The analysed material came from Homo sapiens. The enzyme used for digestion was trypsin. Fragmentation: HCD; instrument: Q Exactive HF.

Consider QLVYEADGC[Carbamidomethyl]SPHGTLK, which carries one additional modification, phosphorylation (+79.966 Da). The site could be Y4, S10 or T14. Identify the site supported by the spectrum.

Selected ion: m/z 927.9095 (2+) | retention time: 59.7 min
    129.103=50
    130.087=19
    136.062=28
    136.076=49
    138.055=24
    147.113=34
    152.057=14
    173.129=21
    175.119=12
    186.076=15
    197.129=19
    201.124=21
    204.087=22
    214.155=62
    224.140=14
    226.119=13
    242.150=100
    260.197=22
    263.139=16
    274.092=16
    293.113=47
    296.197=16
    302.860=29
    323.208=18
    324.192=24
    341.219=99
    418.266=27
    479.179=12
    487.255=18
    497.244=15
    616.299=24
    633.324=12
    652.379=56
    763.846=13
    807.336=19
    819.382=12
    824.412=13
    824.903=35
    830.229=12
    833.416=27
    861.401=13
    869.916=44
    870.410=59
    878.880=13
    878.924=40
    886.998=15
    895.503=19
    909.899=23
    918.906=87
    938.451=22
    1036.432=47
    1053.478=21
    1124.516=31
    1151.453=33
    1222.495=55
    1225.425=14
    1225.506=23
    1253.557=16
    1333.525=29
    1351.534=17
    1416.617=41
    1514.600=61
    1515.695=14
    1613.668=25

Modification at S10 explains y4 at 418.266 and y6 at 652.379; modification at T14 does not. Fits S10, not Y4: b9 at 1036.432, y10 at 1151.453 and y11 at 1222.495. Site assignment: S10 (QLVYEADGC[Carbamidomethyl]S[Phospho]PHGTLK).

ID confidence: 99%
Assigned peaks:
| m/z | ion |
|---|---|
| 129.10 | y1-18 |
| 130.09 | y1-17 |
| 136.08 | immonium Y |
| 147.11 | y1 |
| 214.16 | a2 |
| 224.14 | b2-18 |
| 242.15 | b2 |
| 260.20 | y2 |
| 263.14 | internal VY |
| 293.11 | internal YE |
| 323.21 | b3-18 |
| 324.19 | b3-17 |
| 341.22 | b3 |
| 418.27 | y4 |
| 479.18 | internal YEAD |
| 487.26 | b4-17 |
| 616.30 | b5-17 |
| 633.32 | b5 |
| 652.38 | y6 |
| 807.34 | y14^2 |
| 819.38 | b7 |
| 878.92 | prec-98^2 |
| 918.91 | prec-18^2 |
| 938.45 | y9-98 |
| 1036.43 | b9 |
| 1053.48 | y10-98 |
| 1124.52 | y11-98 |
| 1151.45 | y10 |
| 1222.50 | y11 |
| 1253.56 | y12-98 |
| 1333.53 | y12-18 |
| 1351.53 | y12 |
| 1416.62 | y13-98 |
| 1514.60 | y13 |
| 1515.70 | y14-98 |
| 1613.67 | y14 |